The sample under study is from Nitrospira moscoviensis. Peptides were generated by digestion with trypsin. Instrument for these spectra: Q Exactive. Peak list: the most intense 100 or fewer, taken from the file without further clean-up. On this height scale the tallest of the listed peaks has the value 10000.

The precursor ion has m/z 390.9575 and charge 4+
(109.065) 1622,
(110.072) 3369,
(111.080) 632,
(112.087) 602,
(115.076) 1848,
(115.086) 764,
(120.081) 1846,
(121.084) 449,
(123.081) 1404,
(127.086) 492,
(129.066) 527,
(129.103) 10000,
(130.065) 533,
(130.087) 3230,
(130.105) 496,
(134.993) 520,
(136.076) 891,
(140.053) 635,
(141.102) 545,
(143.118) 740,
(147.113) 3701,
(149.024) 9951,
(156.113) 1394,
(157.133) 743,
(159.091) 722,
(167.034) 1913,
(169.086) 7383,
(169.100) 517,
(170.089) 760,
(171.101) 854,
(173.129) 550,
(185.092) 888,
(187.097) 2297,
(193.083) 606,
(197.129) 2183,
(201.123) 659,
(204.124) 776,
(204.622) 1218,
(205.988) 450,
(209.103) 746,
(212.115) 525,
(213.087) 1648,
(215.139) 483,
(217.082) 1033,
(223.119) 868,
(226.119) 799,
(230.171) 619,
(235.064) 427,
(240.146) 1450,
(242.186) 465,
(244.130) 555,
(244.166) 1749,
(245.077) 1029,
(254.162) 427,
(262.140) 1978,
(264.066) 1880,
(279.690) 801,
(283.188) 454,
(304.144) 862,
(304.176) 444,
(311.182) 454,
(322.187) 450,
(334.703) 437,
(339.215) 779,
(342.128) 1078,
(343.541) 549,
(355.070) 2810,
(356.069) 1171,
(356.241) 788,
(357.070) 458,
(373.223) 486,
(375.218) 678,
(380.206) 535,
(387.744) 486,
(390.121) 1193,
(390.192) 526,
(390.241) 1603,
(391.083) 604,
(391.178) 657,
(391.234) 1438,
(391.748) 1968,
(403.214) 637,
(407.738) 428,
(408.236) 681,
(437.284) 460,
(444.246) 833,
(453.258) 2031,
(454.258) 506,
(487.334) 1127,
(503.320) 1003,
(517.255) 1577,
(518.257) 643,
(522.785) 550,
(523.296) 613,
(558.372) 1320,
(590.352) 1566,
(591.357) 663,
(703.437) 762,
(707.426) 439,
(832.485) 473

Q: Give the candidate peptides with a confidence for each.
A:
* M[+15.9949]RVNPDELSLKDK: 99%

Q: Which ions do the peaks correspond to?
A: 112.087 R-NH3 immonium | 129.103 y1-H2O | 130.087 y1-NH3 | 130.105 y1-H2O 13C | 147.113 y1 | 240.146 b2-CH4SO | 244.130 y2-H2O | 262.140 y2 | 304.144 b2 | 339.215 b3-CH4SO | 375.218 a3 | 403.214 b3 | 407.738 y7-H2O²⁺ | 453.258 b4-CH4SO | 454.258 b4-CH4SO 13C | 503.320 y4 | 517.255 b4 | 518.257 b4 13C | 522.785 y9²⁺ | 590.352 y5 | 591.357 y5 13C | 703.437 y6 | 832.485 y7

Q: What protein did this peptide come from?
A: Small ribosomal subunit protein uS5 (rpsE, A0A0K2G9K2), residues 1 to 13.

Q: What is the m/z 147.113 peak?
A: It is y1 at m/z 147.113: the last residue (K), charge 1+.